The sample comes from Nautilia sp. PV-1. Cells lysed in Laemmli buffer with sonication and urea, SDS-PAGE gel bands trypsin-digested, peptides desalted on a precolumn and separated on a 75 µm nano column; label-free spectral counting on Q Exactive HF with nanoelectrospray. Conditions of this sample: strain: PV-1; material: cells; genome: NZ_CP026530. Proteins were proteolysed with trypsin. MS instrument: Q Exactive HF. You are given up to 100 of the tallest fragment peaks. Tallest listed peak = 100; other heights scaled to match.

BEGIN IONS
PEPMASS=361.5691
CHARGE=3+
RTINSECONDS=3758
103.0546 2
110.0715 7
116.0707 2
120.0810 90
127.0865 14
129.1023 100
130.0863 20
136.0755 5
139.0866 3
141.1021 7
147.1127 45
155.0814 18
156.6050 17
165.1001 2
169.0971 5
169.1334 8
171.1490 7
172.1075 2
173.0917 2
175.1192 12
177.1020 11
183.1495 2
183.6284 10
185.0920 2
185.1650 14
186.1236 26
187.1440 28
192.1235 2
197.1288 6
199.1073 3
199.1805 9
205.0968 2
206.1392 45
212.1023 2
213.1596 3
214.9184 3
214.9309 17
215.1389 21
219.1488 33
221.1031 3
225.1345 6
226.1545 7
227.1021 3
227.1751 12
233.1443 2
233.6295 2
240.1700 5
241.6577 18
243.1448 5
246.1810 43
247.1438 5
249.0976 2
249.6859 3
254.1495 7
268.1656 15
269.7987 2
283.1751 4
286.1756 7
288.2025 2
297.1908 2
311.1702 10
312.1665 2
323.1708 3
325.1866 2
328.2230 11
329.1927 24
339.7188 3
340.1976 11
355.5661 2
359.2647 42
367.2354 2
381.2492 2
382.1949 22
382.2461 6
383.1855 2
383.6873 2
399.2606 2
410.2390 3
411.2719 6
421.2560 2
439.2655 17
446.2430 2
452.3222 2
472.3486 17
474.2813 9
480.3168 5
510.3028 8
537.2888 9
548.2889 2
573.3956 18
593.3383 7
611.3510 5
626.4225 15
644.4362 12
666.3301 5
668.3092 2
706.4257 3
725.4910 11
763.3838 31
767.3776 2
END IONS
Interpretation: GKGPVATIIVK, high, 99%
Modified residues: none
Calculated mass: 1081.6859 Da
Explained intensity: 44%
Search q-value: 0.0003
From protein: Translation initiation factor IF-2 (infB, B9L6E4)
Location: 499-509
Order not fixed by the main ion series: G1-K2
Peaks accounted for:
129.10: y1-H2O
130.09: y1-NH3
147.11: y1
169.10: b2-NH3
186.12: b2
225.13: b3-H2O
243.14: b3
246.18: y2
247.14: b6-NH3²⁺
254.15: int. GPV
268.17: int. PVA
283.18: int. KGP
286.18: int. ATI
323.17: b4-NH3
325.19: int. GPVA
328.22: int. TII
340.20: b4
355.57: precursor-H2O³⁺
359.26: y3
382.25: int. KGPV
399.26: int. ATII
411.27: a5
421.26: b5-H2O
439.27: b5
472.35: y4
510.30: b6
573.40: y5
593.34: b7-H2O
611.35: b7
626.42: y6-H2O
644.44: y6
706.43: b8-H2O
725.49: y7-H2O